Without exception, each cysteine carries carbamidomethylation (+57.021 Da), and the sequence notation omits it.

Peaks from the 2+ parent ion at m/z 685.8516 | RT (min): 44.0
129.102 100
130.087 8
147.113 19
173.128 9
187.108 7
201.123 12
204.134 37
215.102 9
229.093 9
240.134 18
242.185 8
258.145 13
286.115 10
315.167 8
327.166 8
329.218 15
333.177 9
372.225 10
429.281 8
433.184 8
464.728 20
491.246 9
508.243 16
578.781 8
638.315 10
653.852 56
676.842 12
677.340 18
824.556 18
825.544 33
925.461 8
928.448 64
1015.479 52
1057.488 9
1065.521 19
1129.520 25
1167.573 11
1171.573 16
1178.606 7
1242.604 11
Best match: KIGM[Oxidation]TSVFSAEGK
Confidence in the match: near certain
Other possibilities: none in contention
Precursor error: -1.8 ppm; Explained intensity: 51%; Measured neutral mass: 1369.689 Da; Order not fixed by the main ion series: G3-M4, T5-V7, S9-A10
Assigned peaks: 147.113 = y1, 204.134 = y2, 333.177 = y3, 491.246 = y5, 638.315 = y6, 925.461 = y9, 1129.520 = y11, 1242.604 = y12, 242.185 = b2, 1167.573 = b11, 129.102 = y1-H2O, 130.087 = y1-NH3, 187.108 = y2-NH3, 315.167 = y3-H2O, 1065.521 = y11-CH4SO, 1178.606 = y12-CH4SO, 653.852 = precursor-CH4SO++, 676.842 = precursor-H2O++, 677.340 = precursor-NH3++

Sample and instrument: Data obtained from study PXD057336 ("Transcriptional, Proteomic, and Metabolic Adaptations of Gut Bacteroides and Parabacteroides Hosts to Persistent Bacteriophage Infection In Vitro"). Protease: trypsin. Mass spectrometer Orbitrap Exploris 480, fragmentation HCD.